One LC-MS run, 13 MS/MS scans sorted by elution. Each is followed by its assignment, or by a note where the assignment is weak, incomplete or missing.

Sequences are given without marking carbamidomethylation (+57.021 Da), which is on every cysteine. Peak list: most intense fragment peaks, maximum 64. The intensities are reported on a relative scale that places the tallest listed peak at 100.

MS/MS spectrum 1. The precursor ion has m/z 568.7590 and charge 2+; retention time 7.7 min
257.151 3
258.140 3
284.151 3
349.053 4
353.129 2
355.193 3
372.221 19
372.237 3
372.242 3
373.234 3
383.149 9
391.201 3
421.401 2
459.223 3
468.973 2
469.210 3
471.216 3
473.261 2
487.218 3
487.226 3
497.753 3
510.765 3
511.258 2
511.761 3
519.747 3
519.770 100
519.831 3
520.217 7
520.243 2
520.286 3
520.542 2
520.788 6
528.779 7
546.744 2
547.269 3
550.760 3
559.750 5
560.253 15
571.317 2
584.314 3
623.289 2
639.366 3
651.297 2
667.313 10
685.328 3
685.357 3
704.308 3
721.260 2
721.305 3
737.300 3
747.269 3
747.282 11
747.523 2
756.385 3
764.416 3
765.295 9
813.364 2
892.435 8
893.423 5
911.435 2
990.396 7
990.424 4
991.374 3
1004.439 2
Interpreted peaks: y3 +PQK = 372.221; y7 = 756.385; b7 = 765.295; b7^2 = 383.149; b9 +PQ = 990.396; y3-NH3 = 355.193; b5-H3PO4 = 469.210; b7-H3PO4 = 667.313; b7-H2O = 747.282; b9-H3PO4 = 892.435; a3 = 353.129; p-H3PO4^2 = 519.770; p-H2O^2 = 559.750; p-NH3^2 = 560.253
Leading candidate: RGS(+79.97)GEPTPQK, probability 75%; alternatively RGSGEPT(+79.97)PQK, probability 15%
The doubt is over which residue is modified.
Observed mass: 1135.503 Da

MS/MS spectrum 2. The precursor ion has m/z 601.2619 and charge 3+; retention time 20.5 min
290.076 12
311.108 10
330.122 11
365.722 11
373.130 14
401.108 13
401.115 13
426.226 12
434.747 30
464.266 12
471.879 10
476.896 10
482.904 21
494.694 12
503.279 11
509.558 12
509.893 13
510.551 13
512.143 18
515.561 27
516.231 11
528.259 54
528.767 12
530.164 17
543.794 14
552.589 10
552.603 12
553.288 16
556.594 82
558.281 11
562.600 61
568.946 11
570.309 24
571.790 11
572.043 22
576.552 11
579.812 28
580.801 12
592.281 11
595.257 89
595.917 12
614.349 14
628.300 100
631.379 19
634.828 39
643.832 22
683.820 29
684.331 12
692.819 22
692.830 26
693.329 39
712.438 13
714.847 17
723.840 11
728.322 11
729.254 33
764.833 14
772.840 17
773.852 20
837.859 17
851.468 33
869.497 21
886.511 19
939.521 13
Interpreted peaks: y4 = 503.279; y5 +K = 631.379; y6^2 +V = 365.722; y9^2 +AS(+79.97)S = 528.259; y11^2 +AE = 628.300; y12^2 +E = 692.819; y13^2 +C = 772.840; y13^3 = 515.561; y5-NH3 = 614.349; y6-H2O = 712.438; y8-H3PO4 = 886.511; y10-H3PO4^2 = 543.794; y12-H3PO4^2 = 643.832; y12-H2O^2 = 683.820; y13-H3PO4^2 = 723.840; b3-NH3 = 401.115; b4-NH3 = 530.164; b6-H2O = 729.254; p-H2O^3 = 595.257
Leading candidate: QECEAEAS(+79.97)SVKNELK, probability 70%; alternatively QECEAEASS(+79.97)VKNELK, probability 25%
The doubt is over which residue is modified.
Observed mass: 1800.764 Da

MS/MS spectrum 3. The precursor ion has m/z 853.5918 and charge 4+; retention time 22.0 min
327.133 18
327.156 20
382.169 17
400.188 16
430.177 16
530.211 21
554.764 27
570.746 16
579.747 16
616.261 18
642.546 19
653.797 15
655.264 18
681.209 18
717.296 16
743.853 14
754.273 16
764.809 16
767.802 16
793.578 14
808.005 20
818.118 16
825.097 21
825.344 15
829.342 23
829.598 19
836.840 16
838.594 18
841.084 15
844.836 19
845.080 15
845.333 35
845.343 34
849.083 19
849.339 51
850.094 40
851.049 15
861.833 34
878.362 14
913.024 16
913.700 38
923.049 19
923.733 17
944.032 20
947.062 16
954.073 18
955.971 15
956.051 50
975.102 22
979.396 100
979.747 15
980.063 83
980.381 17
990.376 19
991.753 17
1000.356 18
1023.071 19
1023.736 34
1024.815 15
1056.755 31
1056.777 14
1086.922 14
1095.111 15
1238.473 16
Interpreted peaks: y9^2 = 554.764; y20^3 = 808.005; y25^3 = 979.396; y26^3 +M = 1023.071; y27^3 +T = 1056.755; b9 = 990.376; b13^2 = 717.296; y11-H3PO4^2 = 653.797; y21-NH3^2 = 1238.473; b3-H2O = 327.133; b11-NH3^2 = 579.747; b15-H2O^2 = 836.840; p-H2O^4 = 849.083; p-NH3^4 = 849.339
Leading candidate: ENTMAENEAGKEEQEGMEES(+79.97)PQS(+79.97)VGRQEK, probability 70%; alternatively ENT(+79.97)MAENEAGKEEQEGMEESPQS(+79.97)VGRQEK, probability 10%; alternatively ENT(+79.97)MAENEAGKEEQEGMEES(+79.97)PQSVGRQEK, probability 5%
The doubt is over which residue is modified.
Observed mass: 3410.338 Da

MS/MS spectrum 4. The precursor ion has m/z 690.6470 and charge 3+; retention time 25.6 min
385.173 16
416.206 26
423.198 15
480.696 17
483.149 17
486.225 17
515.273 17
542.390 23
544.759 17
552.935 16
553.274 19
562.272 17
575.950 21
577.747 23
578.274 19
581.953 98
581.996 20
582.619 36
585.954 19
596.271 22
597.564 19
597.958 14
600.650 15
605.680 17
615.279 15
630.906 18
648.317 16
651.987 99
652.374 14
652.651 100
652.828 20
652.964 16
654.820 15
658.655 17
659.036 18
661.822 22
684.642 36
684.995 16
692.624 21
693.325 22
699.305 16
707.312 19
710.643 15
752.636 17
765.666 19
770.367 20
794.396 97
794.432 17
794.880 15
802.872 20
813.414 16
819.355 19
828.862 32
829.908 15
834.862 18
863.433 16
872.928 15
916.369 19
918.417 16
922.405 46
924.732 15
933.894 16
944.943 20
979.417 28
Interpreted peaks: y4 = 416.206; y8^2 = 423.198; y10^2 +LA = 515.273; y13^2 +SST = 652.828; y16^2 +PSV = 794.396; b4 = 483.149; b18^2 = 933.894; b4-H3PO4 = 385.173; b16-NH3^2 = 819.355; p-H2O^3 = 684.642
Leading candidate: LDSS(+79.97)PSVSSTLAAKDDPDGK, probability 75%; alternatively LDS(+79.97)SPSVSSTLAAKDDPDGK, probability 15%
The doubt is over which residue is modified.
Observed mass: 2068.919 Da

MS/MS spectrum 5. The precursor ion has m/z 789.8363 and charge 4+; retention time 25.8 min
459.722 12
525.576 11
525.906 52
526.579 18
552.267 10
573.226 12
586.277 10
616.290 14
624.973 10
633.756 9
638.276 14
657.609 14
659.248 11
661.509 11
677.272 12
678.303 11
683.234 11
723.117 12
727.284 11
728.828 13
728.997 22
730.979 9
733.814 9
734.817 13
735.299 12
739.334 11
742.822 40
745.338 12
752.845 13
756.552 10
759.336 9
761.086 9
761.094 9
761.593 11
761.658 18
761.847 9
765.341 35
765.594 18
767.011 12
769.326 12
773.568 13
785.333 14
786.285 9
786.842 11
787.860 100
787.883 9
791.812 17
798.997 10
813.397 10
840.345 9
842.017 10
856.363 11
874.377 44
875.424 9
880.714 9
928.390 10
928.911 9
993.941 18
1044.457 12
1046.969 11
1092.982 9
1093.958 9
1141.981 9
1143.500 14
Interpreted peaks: y7^2 = 459.722; y10^2 +AGG = 552.267; y14^2 = 739.334; y15^2 +P = 787.860; y15^3 = 525.576; y21^2 = 1141.981; y21^3 = 761.658; y24^3 +VEE = 880.714; b6 = 616.290; b7 +E = 745.338; b8 +E = 874.377; b14^2 = 791.812; b15^2 +P = 840.345; b23^3 = 798.997; b24^3 +E = 842.017; y19-H3PO4^2 = 993.941; y20-H3PO4^2 = 1044.457; y21-H3PO4^2 = 1092.982; b8-H2O = 856.363; b14-H3PO4^2 = 742.822; p-H3PO4^4 = 765.341; p-H2O^4 = 785.333; p-H3PO4^4 13C = 765.594
Leading candidate: SKEGDVEEPTDDS(+79.97)LPTTGDAGGREPMEEK, probability 85%
Observed mass: 3155.316 Da; Residues the ladder does not order: S1-D5, P9-L14, T16-D19, A20-G22, P25-K29

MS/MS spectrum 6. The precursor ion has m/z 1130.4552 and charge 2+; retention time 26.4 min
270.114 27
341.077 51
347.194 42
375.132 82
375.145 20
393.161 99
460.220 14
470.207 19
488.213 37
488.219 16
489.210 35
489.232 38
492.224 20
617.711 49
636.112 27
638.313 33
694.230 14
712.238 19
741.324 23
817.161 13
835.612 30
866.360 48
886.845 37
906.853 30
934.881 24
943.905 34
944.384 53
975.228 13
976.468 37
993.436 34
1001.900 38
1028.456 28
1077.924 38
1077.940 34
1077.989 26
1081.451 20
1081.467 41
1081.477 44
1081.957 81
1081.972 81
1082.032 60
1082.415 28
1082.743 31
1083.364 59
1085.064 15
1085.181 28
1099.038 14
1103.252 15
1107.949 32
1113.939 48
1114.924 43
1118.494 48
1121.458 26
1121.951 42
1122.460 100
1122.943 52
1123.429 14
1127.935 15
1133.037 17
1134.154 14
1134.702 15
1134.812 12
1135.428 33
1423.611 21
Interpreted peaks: y4 = 393.161; y5 +V = 492.224; y16^2 = 886.845; b3 +MQD = 375.132; b4 +I = 488.219; b8 = 944.384; b19^2 = 1077.924; y4-H2O = 375.145; y17-NH3^2 = 934.881; b4-H2O = 470.207; a4 = 460.220; p-H3PO4^2 = 1081.467; p-H2O^2 = 1121.458; p-NH3^2 = 1121.951; p-H3PO4^2 13C = 1081.972; p-NH3^2 13C = 1122.460
Leading candidate: MQDIPEETES(+79.97)RDGEAVASES, probability 65%; alternatively MQDIPEET(+79.97)ESRDGEAVASES, probability 25%
The doubt is over which residue is modified.
Observed mass: 2258.896 Da

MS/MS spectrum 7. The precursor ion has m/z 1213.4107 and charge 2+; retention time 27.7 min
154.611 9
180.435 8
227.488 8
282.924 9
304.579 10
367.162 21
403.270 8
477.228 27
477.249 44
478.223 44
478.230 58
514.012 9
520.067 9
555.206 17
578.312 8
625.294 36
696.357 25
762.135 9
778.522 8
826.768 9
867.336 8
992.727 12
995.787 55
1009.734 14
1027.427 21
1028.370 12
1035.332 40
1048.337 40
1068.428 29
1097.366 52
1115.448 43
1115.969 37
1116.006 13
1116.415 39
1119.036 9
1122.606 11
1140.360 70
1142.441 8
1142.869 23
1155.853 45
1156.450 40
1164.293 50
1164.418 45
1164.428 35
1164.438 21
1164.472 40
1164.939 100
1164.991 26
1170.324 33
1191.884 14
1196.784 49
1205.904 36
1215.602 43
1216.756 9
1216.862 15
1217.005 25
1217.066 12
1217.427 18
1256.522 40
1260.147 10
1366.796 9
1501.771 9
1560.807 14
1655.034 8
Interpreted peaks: y4 = 478.223; y5 +F = 625.294; y9 = 1027.427; y10 +D = 1142.441; y11 +N = 1256.522; b4 = 477.228; b9 = 1170.324; p-H3PO4^2 = 1164.428
Leading candidate: YAEIS(+79.97)S(+79.97)DEDNDSDEAFESSR, probability 85%
Observed mass: 2424.807 Da; Residues the ladder does not order: Y1-I4, S5-D9, S12-A15, E17-R20

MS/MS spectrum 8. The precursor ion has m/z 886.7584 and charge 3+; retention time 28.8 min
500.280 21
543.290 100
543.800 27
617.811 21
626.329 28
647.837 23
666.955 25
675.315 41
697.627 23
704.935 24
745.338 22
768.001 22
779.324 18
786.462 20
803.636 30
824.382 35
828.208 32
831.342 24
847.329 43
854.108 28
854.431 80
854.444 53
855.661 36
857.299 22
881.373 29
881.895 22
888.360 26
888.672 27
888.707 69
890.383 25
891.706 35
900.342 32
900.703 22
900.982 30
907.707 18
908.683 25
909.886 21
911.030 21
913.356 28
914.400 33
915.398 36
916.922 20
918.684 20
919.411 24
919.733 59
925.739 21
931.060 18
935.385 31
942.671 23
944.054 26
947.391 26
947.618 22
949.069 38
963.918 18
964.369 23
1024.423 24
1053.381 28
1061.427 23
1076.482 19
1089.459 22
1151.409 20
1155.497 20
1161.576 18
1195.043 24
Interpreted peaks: y22^2 = 1195.043; b9^2 = 543.290; b11^2 +PS(+79.97) = 675.315; b16^2 = 916.922; y17-NH3^2 = 914.400; b11-H3PO4^2 = 626.329; p-H3PO4^3 = 854.108; p-H3PO4^3 13C = 854.444
Leading candidate: RLEQTSVRDPS(+79.97)PEADAPVLGSPEK, probability 50%
Observed mass: 2657.253 Da

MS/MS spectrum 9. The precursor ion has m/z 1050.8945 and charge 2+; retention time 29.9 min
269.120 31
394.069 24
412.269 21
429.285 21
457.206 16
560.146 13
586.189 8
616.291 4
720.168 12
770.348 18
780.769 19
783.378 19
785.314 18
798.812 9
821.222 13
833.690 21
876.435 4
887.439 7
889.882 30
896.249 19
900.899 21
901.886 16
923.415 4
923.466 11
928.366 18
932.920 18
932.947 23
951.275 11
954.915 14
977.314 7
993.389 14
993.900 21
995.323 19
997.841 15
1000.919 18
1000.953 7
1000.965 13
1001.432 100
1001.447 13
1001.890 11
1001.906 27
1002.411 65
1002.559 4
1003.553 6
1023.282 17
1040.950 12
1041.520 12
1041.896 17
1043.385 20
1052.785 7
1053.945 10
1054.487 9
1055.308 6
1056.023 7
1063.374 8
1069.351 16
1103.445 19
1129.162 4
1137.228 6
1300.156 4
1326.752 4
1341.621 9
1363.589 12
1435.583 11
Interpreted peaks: y4 = 560.146; y5 +C = 720.168; y6 +T = 821.222; b8 = 923.415; b12-H2O = 1363.589; p-H3PO4^2 = 1001.906; p-H2O^2 = 1041.896
Leading candidate: NYSHHNGLDELTCCVS(+79.97)D, probability 75%; alternatively NYSHHNGLDELT(+79.97)CCVSD, probability 15%
The doubt is over which residue is modified.
Observed mass: 2099.774 Da

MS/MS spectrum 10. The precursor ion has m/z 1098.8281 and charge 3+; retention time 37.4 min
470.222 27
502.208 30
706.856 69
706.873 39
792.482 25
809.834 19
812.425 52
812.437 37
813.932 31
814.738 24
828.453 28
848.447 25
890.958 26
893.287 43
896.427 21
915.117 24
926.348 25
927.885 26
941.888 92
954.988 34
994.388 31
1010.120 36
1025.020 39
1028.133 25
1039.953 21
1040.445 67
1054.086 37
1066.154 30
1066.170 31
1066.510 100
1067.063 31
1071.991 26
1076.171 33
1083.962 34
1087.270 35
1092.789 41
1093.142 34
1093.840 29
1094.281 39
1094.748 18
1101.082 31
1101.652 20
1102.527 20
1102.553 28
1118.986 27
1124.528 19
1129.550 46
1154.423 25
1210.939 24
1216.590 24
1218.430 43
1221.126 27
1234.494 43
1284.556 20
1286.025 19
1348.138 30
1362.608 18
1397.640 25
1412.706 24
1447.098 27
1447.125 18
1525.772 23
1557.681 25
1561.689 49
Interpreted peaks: y7 = 828.453; y10 +ADD = 1129.550; y11 +S = 1216.590; y13 +PV = 1412.706; y13^2 = 706.856; y14 +L = 1525.772; y17^2 +SAP = 890.958; b5 = 502.208; b18^2 = 941.888; b20^2 +PV = 1039.953; b22^2 +SA = 1118.986; b25^2 +DDT = 1284.556; b28^2 +PEV = 1447.125; y26-H3PO4^2 = 1348.138; p-H3PO4^3 = 1066.170; p-NH3^3 = 1093.142; int PVSAD = 470.222; p-H3PO4^3 13C = 1066.510
Leading candidate: VDGETAS(+79.97)DSESRAESAPLPVSADDTPEVLNR, probability 35%; alternatively VDGETASDS(+79.97)ESRAESAPLPVSADDTPEVLNR, probability 20%; alternatively VDGETASDSES(+79.97)RAESAPLPVSADDTPEVLNR, probability 15%; alternatively VDGETASDSESRAES(+79.97)APLPVSADDTPEVLNR, probability 15%
The doubt is over which residue is modified.
Observed mass: 3293.462 Da

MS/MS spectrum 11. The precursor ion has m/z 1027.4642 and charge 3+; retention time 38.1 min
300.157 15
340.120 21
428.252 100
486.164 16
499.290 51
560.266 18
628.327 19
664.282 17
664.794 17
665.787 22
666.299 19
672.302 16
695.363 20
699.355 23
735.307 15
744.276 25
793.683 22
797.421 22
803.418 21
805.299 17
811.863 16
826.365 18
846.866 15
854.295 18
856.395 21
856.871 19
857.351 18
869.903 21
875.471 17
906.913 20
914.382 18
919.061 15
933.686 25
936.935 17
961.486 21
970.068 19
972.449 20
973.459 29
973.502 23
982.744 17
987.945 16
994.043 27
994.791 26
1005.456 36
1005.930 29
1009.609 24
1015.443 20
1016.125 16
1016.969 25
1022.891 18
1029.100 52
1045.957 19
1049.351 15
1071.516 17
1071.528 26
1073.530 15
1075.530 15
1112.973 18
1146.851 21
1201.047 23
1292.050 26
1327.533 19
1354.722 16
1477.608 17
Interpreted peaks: y4 = 428.252; y5 +A = 499.290; y6 +E = 628.327; y13 = 1327.533; y13^2 = 664.282; b6 = 699.355; b9 +SAD = 972.449; b10 +V = 1071.516; y17-NH3^2 = 846.866; y21-H2O^2 = 1045.957; p-H3PO4^3 = 994.791
Leading candidate: LIDLEDSADVGDQPGEVGYSGS(+79.97)PAEAPPSK, probability 35%; alternatively LIDLEDSADVGDQPGEVGYS(+79.97)GSPAEAPPSK, probability 15%; alternatively LIDLEDSADVGDQPGEVGY(+79.97)SGSPAEAPPSK, probability 5%
The doubt is over which residue is modified.
Observed mass: 3079.371 Da

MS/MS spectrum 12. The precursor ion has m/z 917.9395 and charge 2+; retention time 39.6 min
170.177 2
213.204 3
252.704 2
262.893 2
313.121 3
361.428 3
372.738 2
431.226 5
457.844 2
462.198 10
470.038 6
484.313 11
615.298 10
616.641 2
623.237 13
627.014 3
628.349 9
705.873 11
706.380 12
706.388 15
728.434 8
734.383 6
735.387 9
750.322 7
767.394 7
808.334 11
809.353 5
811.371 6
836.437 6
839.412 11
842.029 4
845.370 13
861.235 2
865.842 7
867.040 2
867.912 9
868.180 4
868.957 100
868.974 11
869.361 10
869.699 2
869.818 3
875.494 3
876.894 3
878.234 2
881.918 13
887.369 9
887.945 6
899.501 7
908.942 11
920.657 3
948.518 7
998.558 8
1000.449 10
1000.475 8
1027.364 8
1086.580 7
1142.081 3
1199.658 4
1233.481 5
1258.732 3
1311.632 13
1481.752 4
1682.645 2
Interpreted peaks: y6 = 734.383; y8 +IT = 948.518; y12^2 = 705.873; b8 = 887.369; b9 +I = 1000.449; b12 +TPI = 1311.632; b8-H2O = 869.361; p-H3PO4^2 = 868.957; p-H2O^2 = 908.942; y12^2 13C = 706.380
Leading candidate: S(+79.97)AVSPDLHITPIYEGR, probability 45%; alternatively SAVS(+79.97)PDLHITPIYEGR, probability 40%
The doubt is over which residue is modified.
Observed mass: 1833.864 Da

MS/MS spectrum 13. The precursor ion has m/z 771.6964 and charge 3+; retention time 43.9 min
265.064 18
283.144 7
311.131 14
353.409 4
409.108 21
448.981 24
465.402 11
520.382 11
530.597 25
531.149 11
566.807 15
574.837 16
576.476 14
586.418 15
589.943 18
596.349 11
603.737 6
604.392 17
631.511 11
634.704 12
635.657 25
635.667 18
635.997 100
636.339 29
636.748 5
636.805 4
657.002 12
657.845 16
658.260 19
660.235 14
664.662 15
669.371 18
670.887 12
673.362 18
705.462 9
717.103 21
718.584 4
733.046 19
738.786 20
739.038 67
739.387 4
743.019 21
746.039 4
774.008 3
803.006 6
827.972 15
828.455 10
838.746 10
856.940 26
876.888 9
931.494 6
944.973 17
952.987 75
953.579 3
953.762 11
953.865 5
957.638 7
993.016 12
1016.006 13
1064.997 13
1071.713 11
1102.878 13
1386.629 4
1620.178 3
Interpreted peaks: y11^2 = 657.845; y17^2 = 952.987; y19^2 +GS(+79.97) = 1064.997; b4 = 409.108; b7 +PPG = 660.235; y19-H3PO4^2 = 1016.006; b4-H3PO4 = 311.131; p-H3PO4^3 = 739.038
Leading candidate: SPGS(+79.97)PPGPELPIETALDDRER, probability 60%
Observed mass: 2312.067 Da

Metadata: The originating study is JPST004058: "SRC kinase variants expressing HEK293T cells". Source species: Homo sapiens. Protease: trypsin.